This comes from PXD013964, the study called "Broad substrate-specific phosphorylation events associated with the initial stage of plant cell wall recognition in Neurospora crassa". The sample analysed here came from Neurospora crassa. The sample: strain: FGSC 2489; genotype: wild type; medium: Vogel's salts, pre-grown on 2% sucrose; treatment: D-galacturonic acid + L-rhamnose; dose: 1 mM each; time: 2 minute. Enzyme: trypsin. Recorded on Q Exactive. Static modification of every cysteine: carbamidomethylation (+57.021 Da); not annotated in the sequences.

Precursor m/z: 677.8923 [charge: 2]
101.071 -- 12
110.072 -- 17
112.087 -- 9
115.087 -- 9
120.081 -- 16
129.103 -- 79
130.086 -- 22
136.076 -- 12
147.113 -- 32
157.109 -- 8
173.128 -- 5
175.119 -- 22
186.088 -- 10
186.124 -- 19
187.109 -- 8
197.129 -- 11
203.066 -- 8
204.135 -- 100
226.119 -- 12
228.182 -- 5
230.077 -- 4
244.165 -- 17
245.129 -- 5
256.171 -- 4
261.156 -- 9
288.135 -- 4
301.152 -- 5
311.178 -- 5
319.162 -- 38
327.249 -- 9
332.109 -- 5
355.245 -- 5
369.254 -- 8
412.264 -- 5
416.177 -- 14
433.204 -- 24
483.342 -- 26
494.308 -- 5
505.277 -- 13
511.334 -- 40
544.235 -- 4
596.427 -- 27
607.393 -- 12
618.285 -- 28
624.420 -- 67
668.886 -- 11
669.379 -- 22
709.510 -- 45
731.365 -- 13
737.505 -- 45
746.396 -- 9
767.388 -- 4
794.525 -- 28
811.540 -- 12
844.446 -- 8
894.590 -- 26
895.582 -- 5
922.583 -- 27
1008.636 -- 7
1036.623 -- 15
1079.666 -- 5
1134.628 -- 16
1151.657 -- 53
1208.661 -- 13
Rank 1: RVVGVLLGQNDGK - almost certain, 99%
Modifications: none
Error: -2.1 ppm
Backbone bonds with an ion: 10 of 12
Protein: 26S proteasome regulatory subunit rpn-8 (rpn-8, Q8WZY4)
Position in protein: 42-54
Taxon: Neurospora crassa
Annotation:
m/z 147.113: y1
m/z 204.135: y2
m/z 319.162: y3
m/z 433.204: y4
m/z 618.285: y6
m/z 731.365: y7
m/z 844.446: y8
m/z 355.245: b3
m/z 412.264: b4
m/z 511.334: b5
m/z 624.420: b6
m/z 737.505: b7
m/z 369.254: b7++
m/z 794.525: b8
m/z 922.583: b9
m/z 1036.623: b10
m/z 1151.657: b11
m/z 1208.661: b12
m/z 129.103: y1-H2O
m/z 130.086: y1-NH3
m/z 186.124: y2-H2O
m/z 187.109: y2-NH3
m/z 301.152: y3-H2O
m/z 416.177: y4-NH3
m/z 544.235: y5-NH3
m/z 494.308: b5-NH3
m/z 607.393: b6-NH3
m/z 1134.628: b11-NH3
m/z 228.182: a2
m/z 327.249: a3
m/z 483.342: a5
m/z 596.427: a6
m/z 709.510: a7
m/z 894.590: a9
m/z 1008.636: a10
m/z 668.886: precursor-H2O++
m/z 669.379: precursor-NH3++
m/z 186.088: internal GQ
m/z 230.077: internal ND
m/z 101.071: immonium Q
m/z 112.087: immonium R-NH3